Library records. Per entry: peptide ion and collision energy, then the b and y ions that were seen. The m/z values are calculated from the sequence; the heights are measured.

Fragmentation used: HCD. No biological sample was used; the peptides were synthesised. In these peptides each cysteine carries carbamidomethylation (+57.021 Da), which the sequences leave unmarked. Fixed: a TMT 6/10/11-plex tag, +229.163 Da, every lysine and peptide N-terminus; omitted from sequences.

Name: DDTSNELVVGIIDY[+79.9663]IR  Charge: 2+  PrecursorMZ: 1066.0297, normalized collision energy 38
(175.119 68%) y1
(288.203 10%) y2
(345.197 46%) b1
(460.224 100%) b2
(531.233 99%) y3
(561.272 17%) b3
(646.260 17%) y4
(648.304 15%) b4
(759.344 19%) y5
(762.347 28%) b5
(872.428 11%) y6
(891.389 92%) b6
(929.449 59%) y7
(1004.473 93%) b7
(1028.518 48%) y8
(1103.542 63%) b8
(1127.586 16%) y9
(1202.610 24%) b9
(1240.670 18%) y10
(1259.632 19%) b10
(1369.713 8%) y11
(1372.716 9%) b11
(1600.827 7%) b13
(1671.835 10%) y14

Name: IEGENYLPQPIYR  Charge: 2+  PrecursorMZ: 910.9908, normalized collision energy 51
(175.119 75%) y1
(338.182 18%) y2
(343.254 72%) b1
(451.266 1%) y3
(472.297 59%) b2
(529.318 38%) b3
(548.319 17%) y4
(658.361 84%) b4
(676.378 2%) y5
(772.404 100%) b5
(886.515 2%) y7
(935.467 17%) b6
(1048.551 2%) b7
(1049.578 1%) y8

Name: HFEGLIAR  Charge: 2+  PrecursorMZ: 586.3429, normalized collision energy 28
(175.119 100%) y1
(246.156 8%) y2
(350.684 26%) b4^2
(359.240 5%) y3
(367.229 84%) b1
(407.226 28%) b5^2
(463.768 21%) b6^2
(499.287 10%) b7^2
(514.298 20%) b2
(529.346 70%) y5
(643.340 51%) b3
(658.388 22%) y6
(700.362 21%) b4
(805.457 78%) y7
(813.446 60%) b5
(926.530 35%) b6
(997.567 35%) b7

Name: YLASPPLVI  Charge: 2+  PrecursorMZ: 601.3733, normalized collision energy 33
(132.102 4%) y1
(231.170 25%) y2
(393.234 4%) b1
(506.318 7%) b2
(538.360 14%) y5
(577.355 21%) b3
(664.387 100%) b4
(761.440 3%) b5
(971.576 63%) b7
(1070.645 4%) b8

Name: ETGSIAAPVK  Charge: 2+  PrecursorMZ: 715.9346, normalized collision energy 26
(359.213 30%) b1
(376.276 36%) y1
(460.260 16%) b2
(517.282 5%) b3
(572.397 100%) y3
(604.314 16%) b4
(643.434 34%) y4
(714.471 58%) y5
(717.398 41%) b5
(788.435 39%) b6
(827.555 6%) y6
(859.472 81%) b7
(914.587 4%) y7
(971.609 15%) y8
(1055.593 19%) b9

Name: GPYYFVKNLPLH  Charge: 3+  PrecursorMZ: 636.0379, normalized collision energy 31
(156.077 100%) y1
(269.161 6%) y2
(287.192 3%) b1
(366.214 39%) y3
(547.308 6%) b3
(657.387 13%) b7^2
(710.371 13%) b4
(714.408 52%) b8^2
(770.950 58%) b9^2
(819.476 3%) b10^2
(857.440 6%) b5
(876.018 32%) b11^2

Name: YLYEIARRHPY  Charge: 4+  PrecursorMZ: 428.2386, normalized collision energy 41
(182.081 1%) y1
(279.134 41%) y2
(393.234 100%) b1
(400.220 5%) y6^2
(416.193 3%) y3
(456.762 20%) y7^2
(506.318 42%) b2
(521.283 28%) y8^2
(572.294 2%) y4
(602.815 11%) y9^2
(669.381 4%) b3
(728.395 3%) y5
(798.424 1%) b4

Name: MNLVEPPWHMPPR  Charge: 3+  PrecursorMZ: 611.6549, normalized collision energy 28
(175.119 3%) y1
(272.172 1%) y2
(319.166 7%) y5^2
(361.211 1%) b1
(369.224 16%) y3
(412.205 2%) y6^2
(460.732 9%) y7^2
(475.254 6%) b2
(500.265 14%) y4
(509.258 100%) y8^2
(573.779 1%) y9^2
(588.338 21%) b3
(637.324 14%) y5
(667.350 10%) b9^2
(687.406 15%) b4
(732.870 4%) b10^2
(816.449 55%) b5
(823.403 5%) y6
(913.501 1%) b6
(920.456 14%) y7
(1017.509 12%) y8
(1146.551 3%) y9
(1196.634 4%) b8

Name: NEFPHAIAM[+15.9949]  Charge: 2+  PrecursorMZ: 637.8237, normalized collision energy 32
(166.053 6%) y1
(237.090 9%) y2
(344.213 1%) b1
(350.174 2%) y3
(421.212 2%) y4
(427.722 100%) b5^2
(463.240 80%) b6^2
(473.256 12%) b2
(519.782 18%) b7^2
(555.301 12%) b8^2
(620.324 41%) b3
(655.323 2%) y6
(717.377 8%) b4
(854.436 12%) b5
(925.473 7%) b6
(1038.557 2%) b7

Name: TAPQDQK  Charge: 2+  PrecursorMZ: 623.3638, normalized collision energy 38
(331.218 50%) b1
(376.276 27%) y1
(402.255 90%) b2
(422.740 11%) y5^2
(504.334 100%) y2
(619.361 16%) y3
(627.366 10%) b4
(742.393 54%) b5
(747.420 14%) y4
(844.473 86%) y5
(915.510 28%) y6

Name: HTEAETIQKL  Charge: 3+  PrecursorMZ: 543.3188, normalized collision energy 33
(132.102 17%) y1
(299.163 16%) b3^2
(334.682 33%) b4^2
(365.755 5%) y4^2
(367.229 7%) b1
(399.203 55%) b5^2
(449.727 51%) b6^2
(489.360 64%) y2
(597.319 27%) b3
(617.418 100%) y3
(668.357 25%) b4
(730.502 24%) y4
(797.399 28%) b5
(831.550 11%) y5
(898.447 27%) b6
(1011.531 6%) b7

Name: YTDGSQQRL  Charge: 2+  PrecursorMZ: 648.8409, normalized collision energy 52
(132.102 7%) y1
(288.203 15%) y2
(393.234 68%) b1
(416.262 8%) y3
(494.281 26%) b2
(609.308 100%) b3
(666.330 57%) b4
(688.374 37%) y6
(753.362 21%) b5
(803.401 3%) y7
(881.420 5%) b6
(1009.479 4%) b7

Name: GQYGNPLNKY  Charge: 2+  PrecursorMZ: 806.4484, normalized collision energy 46
(287.192 52%) b1
(415.250 71%) b2
(539.339 19%) y2
(578.314 31%) b3
(635.335 44%) b4
(653.382 22%) y3
(749.378 100%) b5
(766.466 8%) y4
(846.431 12%) b6
(863.519 24%) y5
(959.515 7%) b7
(1073.558 5%) b8